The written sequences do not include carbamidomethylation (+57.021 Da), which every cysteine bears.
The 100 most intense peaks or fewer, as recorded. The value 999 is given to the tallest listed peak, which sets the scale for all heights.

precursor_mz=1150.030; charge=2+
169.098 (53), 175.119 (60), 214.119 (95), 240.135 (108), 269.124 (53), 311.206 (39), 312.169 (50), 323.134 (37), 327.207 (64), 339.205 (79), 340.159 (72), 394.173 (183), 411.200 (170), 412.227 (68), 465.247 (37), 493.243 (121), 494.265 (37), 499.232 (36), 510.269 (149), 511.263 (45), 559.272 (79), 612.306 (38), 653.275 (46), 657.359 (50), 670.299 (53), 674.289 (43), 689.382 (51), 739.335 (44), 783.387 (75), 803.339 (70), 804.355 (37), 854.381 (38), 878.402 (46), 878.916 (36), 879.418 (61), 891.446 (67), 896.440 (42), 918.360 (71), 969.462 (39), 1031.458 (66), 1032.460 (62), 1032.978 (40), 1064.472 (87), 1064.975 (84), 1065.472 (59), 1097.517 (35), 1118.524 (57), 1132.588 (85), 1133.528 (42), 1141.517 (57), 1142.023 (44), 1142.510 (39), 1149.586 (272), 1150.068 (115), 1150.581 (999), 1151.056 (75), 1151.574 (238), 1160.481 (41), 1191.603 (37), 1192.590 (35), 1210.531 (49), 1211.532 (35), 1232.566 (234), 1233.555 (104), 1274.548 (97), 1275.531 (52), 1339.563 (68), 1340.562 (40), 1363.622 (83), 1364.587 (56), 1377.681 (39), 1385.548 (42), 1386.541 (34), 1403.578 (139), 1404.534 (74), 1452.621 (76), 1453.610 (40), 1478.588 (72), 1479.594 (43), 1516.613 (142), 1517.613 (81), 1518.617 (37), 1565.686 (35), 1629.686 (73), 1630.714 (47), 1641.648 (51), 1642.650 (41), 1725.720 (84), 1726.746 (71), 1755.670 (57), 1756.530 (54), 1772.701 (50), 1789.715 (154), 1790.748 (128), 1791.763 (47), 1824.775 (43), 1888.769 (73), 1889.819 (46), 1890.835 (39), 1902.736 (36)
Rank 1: GNPAAVCLLENELDEDM(ox)HQK (secure)
PTMs: oxidation on M17
Calculated mass: 2298.0256 Da
Explained intensity: 32%
Observed mass: 2298.045 Da
Order taken from the database: G1-N2, H18-K20
Identified fragments:
240.135 int. PAA
269.124 b3
312.169 a4
323.134 b4-17
339.205 int. PAAV
340.159 b4
394.173 b5-17
411.200 b5
412.227 y3
493.243 b6-17
499.232 int. PAAVC
510.269 b6
559.272 y4
653.275 b7-17
670.299 b7
674.289 y5
739.335 y6-64
783.387 b8
803.339 y6
918.360 y7
1031.458 y8
1032.460 y8 M+1
1064.472 y18(2+)
1064.975 y18(2+) M+1
1065.472 y18(2+) M+2
1141.517 parent-17(2+)
1142.023 parent-17(2+) M+1
1160.481 y9
1210.531 y10-64
1211.532 y10-64 M+1
1274.548 y10
1385.548 y11-18
1386.541 y11-18 M+1
1403.578 y11

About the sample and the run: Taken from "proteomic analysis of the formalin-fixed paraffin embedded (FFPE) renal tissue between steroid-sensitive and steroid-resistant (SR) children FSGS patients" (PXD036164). The sample under study is from Homo sapiens. Sample details: material: kidney biopsy, formalin-fixed paraffin-embedded; clinical group: focal segmental glomerulosclerosis (children). Proteins were digested with trypsin. MS instrument: Q Exactive HF | fragmentation: HCD.